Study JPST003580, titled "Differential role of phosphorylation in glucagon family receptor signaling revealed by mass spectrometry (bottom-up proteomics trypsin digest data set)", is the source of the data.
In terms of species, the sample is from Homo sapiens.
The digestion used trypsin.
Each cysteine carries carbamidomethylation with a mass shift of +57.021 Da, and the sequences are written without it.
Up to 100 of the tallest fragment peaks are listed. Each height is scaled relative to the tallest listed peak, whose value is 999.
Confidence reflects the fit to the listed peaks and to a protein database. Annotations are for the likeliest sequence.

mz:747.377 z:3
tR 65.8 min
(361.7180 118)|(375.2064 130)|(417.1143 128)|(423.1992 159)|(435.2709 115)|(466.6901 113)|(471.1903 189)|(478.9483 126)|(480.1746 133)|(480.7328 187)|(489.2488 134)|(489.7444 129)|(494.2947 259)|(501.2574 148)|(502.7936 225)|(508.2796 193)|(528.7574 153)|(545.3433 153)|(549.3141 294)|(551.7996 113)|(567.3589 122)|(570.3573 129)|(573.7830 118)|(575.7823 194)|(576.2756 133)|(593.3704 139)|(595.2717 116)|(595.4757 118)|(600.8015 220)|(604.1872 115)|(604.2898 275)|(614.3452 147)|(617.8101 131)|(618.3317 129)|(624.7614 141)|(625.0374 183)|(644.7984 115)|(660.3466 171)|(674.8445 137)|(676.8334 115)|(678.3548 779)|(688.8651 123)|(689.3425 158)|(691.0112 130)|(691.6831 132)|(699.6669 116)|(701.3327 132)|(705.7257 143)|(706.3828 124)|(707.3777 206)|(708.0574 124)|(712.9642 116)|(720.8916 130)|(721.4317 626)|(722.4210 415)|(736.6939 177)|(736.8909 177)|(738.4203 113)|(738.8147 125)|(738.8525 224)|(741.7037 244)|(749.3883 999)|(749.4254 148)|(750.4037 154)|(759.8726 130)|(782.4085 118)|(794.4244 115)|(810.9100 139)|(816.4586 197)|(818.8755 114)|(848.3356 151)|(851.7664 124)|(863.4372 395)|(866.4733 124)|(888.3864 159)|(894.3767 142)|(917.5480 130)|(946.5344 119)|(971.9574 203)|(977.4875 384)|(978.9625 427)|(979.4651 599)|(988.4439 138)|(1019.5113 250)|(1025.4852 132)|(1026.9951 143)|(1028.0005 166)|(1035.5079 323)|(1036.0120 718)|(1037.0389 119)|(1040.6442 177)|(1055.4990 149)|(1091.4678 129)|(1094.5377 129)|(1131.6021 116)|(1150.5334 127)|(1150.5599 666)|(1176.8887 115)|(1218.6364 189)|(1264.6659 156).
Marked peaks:
749.3883 y6
678.3548 y5
1036.0120 y18++ 13C
1150.5599 b11
979.4651 y17++ 13C
978.9625 y17++
863.4372 y7
977.4875 y8
1035.5079 y18++
549.3141 y4
1019.5113 b10
741.7037 p-NH3+++
575.7823 b11++
480.7328 y8-NH3++
660.3466 y5-H2O
423.1992 internal GEVH
689.3425 b13++
501.2574 b10-H2O++
1026.9951 y18-NH3++
489.2488 y8++
375.2064 y6++
706.3828 b7
435.2709 y3
Matches:
1) GLLGEVHPSEMINNAENLFR (prob. 0.99)
PTMs: none
Theoretical neutral mass: 2239.1056 Da
Intensity explained: 39%
Bond coverage: 11 of 19
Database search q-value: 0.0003
From protein: DNA-dependent protein kinase catalytic subunit (PRKDC, P78527)
Taxon: Homo sapiens
Cleavage: one end was not made by the enzyme